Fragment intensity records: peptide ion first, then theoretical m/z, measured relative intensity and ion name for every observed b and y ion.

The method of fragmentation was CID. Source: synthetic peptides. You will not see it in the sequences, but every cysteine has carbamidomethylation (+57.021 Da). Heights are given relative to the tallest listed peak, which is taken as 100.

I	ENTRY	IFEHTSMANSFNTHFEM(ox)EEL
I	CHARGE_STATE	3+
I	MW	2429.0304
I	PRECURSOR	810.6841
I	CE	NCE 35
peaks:
261.145  2.0 (y2),
261.160  2.0 (b2),
264.134  0.1 (b4^2+),
358.174  0.6 (b6^2+),
390.187  1.8 (y3),
390.202  1.8 (b3),
459.213  0.7 (b8^2+),
516.234  1.5 (b9^2+),
526.224  0.7 (y8^2+),
527.261  1.2 (b4),
537.222  4.1 (y4),
583.245  1.7 (y9^2+),
628.309  2.3 (b5),
633.285  4.4 (b11^2+),
656.779  1.1 (y10^2+),
666.265  0.7 (y5),
690.306  3.5 (b12^2+),
700.295  1.6 (y11^2+),
715.341  2.6 (b6),
792.835  23.7 (y13^2+),
846.381  2.0 (b7),
858.356  0.5 (y14^2+),
882.894  4.3 (b15^2+),
917.419  2.2 (b8),
947.415  43.6 (b16^2+),
952.396  0.7 (y16^2+),
1020.925  56.2 (y17^2+),
1020.933  56.2 (b17^2+),
1031.462  2.1 (b9),
1051.440  1.3 (y8),
1085.446  100.0 (y18^2+),
1085.454  100.0 (b18^2+),
1118.494  1.8 (b10),
1158.980  2.9 (y19^2+),
1165.483  1.8 (y9),
1265.562  0.6 (b11),
1312.551  0.6 (y10),
1399.583  0.2 (y11),
1617.711  0.1 (b14)

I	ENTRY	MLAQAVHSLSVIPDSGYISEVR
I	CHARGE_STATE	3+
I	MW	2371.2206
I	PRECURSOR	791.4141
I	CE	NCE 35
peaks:
245.132  0.2 (b2),
245.635  0.2 (y4^2+),
274.187  2.7 (y2),
302.177  0.2 (y5^2+),
316.169  0.5 (b3),
376.200  0.8 (b7^2+),
403.230  4.5 (y3),
412.219  0.5 (y7^2+),
419.716  2.1 (b8^2+),
444.228  0.8 (b4),
476.258  4.3 (b9^2+),
490.262  6.9 (y4),
513.249  0.6 (y9^2+),
515.265  1.6 (b5),
519.774  3.1 (b10^2+),
561.775  60.0 (y10^2+),
569.308  26.6 (b11^2+),
603.346  5.6 (y5),
614.333  1.5 (b6),
618.317  17.6 (y11^2+),
625.850  64.9 (b12^2+),
667.851  2.8 (y12^2+),
674.376  3.9 (b13^2+),
711.367  2.4 (y13^2+),
751.392  6.1 (b7),
766.409  12.2 (y6),
775.406  9.7 (b15^2+),
811.425  1.8 (y15^2+),
823.431  6.1 (y7),
838.424  2.3 (b8),
885.448  4.0 (b17^2+),
910.463  5.6 (y8),
929.489  1.8 (y17^2+),
941.990  9.8 (b18^2+),
951.508  2.5 (b9),
985.506  16.8 (b19^2+),
1025.490  4.7 (y9),
1038.540  5.0 (b10),
1050.027  3.8 (b20^2+),
1064.555  4.4 (y20^2+),
1099.562  7.6 (b21^2+),
1122.543  100.0 (y10),
1137.609  18.0 (b11),
1235.627  4.3 (y11),
1250.693  26.5 (b12),
1334.695  0.5 (y12),
1347.745  0.3 (b13)

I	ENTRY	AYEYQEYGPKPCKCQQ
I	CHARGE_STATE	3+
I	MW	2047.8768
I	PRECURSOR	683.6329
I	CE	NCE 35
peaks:
235.108  8.0 (b2),
275.135  0.5 (y2),
282.134  0.1 (y4^2+),
362.149  0.1 (y5^2+),
364.150  4.4 (b3),
410.676  2.1 (y6^2+),
435.166  0.2 (y3),
474.723  0.4 (y7^2+),
523.250  4.9 (y8^2+),
527.214  2.2 (b4),
551.760  18.9 (y9^2+),
563.261  0.3 (y4),
615.277  0.5 (b10^2+),
633.292  11.3 (y10^2+),
655.272  3.7 (b5),
663.804  2.7 (b11^2+),
697.813  12.2 (y11^2+),
723.291  0.3 (y5),
743.819  0.3 (b12^2+),
761.842  16.5 (y12^2+),
784.315  2.9 (b6),
807.867  0.3 (b13^2+),
820.344  4.4 (y6),
843.374  60.6 (y13^2+),
887.882  0.7 (b14^2+),
907.895  100.0 (y14^2+),
947.378  3.8 (b7),
948.439  1.7 (y7),
951.911  5.3 (b15^2+),
989.427  1.6 (y15^2+),
1004.400  1.3 (b8),
1045.492  0.1 (y8),
1101.452  0.1 (b9),
1102.513  0.2 (y9),
1229.547  0.5 (b10),
1265.577  0.1 (y10)

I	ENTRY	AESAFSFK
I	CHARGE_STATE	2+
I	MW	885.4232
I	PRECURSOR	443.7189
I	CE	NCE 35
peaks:
147.113  1.8 (y1),
201.087  35.4 (b2),
288.119  4.2 (b3),
294.181  1.5 (y2),
300.163  1.3 (y5^2+),
343.679  1.8 (y6^2+),
359.156  2.2 (b4),
381.213  4.9 (y3),
408.200  1.8 (y7^2+),
506.225  1.4 (b5),
528.282  9.4 (y4),
593.257  0.7 (b6),
599.319  7.6 (y5),
686.351  100.0 (y6),
740.325  1.7 (b7),
815.393  1.1 (y7)

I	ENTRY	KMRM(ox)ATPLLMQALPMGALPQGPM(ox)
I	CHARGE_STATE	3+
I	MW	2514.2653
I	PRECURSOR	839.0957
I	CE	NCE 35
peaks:
260.143  0.1 (b2),
263.106  3.2 (y2),
282.143  0.1 (b4^2+),
320.127  5.5 (y3),
368.186  1.1 (b6^2+),
416.244  0.3 (b3),
448.186  0.4 (y4),
473.254  2.1 (b8^2+),
529.796  5.6 (b9^2+),
545.239  26.5 (y5),
563.279  1.0 (b4),
595.316  7.6 (b10^2+),
634.316  0.7 (b5),
658.323  4.7 (y6),
659.346  7.7 (b11^2+),
694.864  7.3 (b12^2+),
729.360  1.6 (y7),
735.364  2.4 (b6),
751.406  51.7 (b13^2+),
786.381  2.0 (y8),
799.933  1.6 (b14^2+),
865.453  3.4 (b15^2+),
893.964  1.5 (b16^2+),
917.422  0.7 (y9),
929.482  9.9 (b17^2+),
945.501  0.4 (b8),
986.024  100.0 (b18^2+),
1014.475  23.1 (y10),
1034.551  1.8 (b19^2+),
1058.585  0.5 (b9),
1098.580  37.2 (b20^2+),
1127.091  38.4 (b21^2+),
1127.559  38.4 (y11),
1128.572  21.6 (y21^2+),
1175.617  0.6 (b22^2+),
1189.625  0.3 (b10),
1198.596  2.3 (y12),
1326.654  2.6 (y13),
1388.721  0.1 (b12),
1457.695  1.4 (y14),
1501.805  0.3 (b13),
1570.779  0.5 (y15),
1780.916  0.1 (y17)

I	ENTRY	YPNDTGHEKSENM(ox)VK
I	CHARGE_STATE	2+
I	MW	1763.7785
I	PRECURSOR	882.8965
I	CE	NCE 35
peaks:
246.181  0.1 (y2),
261.123  0.6 (b2),
375.166  0.5 (b3),
393.164  1.1 (b7^2+),
393.217  1.1 (y3),
426.218  0.9 (y7^2+),
457.686  0.1 (b8^2+),
490.193  8.4 (b4),
507.260  2.7 (y4),
521.733  0.1 (b9^2+),
559.269  0.8 (y9^2+),
591.241  0.8 (b5),
636.302  0.9 (y5),
638.304  5.7 (y11^2+),
648.262  0.9 (b6),
686.792  1.6 (b12^2+),
695.817  5.3 (y12^2+),
723.334  5.6 (y6),
752.838  8.7 (y13^2+),
760.310  5.7 (b13^2+),
785.321  3.1 (b7),
801.365  8.3 (y14^2+),
809.844  11.3 (b14^2+),
851.429  100.0 (y7),
914.364  4.9 (b8),
980.472  3.5 (y8),
1042.459  4.8 (b9),
1117.531  2.5 (y9),
1129.491  1.1 (b10),
1174.552  2.6 (y10),
1258.533  5.8 (b11),
1275.600  8.8 (y11),
1372.576  2.0 (b12),
1390.627  1.6 (y12),
1504.670  0.8 (y13),
1601.722  0.3 (y14),
1618.680  0.3 (b14)